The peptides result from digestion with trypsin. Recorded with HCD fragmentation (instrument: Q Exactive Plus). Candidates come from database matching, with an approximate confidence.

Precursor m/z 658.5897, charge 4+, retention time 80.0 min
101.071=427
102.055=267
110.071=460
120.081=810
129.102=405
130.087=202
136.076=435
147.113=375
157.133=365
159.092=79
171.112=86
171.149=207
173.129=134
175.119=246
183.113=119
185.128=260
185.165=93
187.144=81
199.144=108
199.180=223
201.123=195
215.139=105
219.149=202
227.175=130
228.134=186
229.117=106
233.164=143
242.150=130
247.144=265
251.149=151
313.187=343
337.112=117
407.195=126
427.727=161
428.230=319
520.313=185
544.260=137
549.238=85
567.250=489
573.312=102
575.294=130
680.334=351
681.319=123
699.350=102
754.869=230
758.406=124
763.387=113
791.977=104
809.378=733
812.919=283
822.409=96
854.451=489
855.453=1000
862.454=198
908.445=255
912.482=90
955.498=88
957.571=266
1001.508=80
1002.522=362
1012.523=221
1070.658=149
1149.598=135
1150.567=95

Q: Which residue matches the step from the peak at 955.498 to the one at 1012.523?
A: Gap of 57.025 observed, consistent with residue mass 57.021 for glycine (G).

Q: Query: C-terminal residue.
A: It is lysine (K).

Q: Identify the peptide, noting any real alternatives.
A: HLNSDLEVVVQTFHGGLLQHMEK
Reliability: 0.99

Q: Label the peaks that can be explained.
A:
ion	m/z
y1+	147.113
y3+	407.195
y4+	544.260
y8+	955.498
y9+	1012.523
y10+	1149.598
y10++	575.294
y12++	699.350
y13++	763.387
y14++	812.919
y15++	862.454
b2+	251.149
b5+	567.250
b6+	680.334
b7+	809.378
b8+	908.445
y1-H2O+	129.102
y1-NH3+	130.087
y13-NH3++	754.869
b5-H2O+	549.238
int GGL	228.134
immonium Q	101.071
immonium E	102.055
immonium H	110.071
immonium F	120.081

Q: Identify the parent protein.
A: BAR/IMD domain-containing adapter protein 2-like 2 (BAIAP2L2, Q6UXY1), residues 84 to 106.

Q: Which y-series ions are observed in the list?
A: y1, y3, y4, y8, y9, y10, y12, y13, y14 and y15.

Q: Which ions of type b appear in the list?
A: b2, b5, b6, b7 and b8.

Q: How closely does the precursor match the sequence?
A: Theory gives m/z 658.5892; the error is then +0.8 ppm.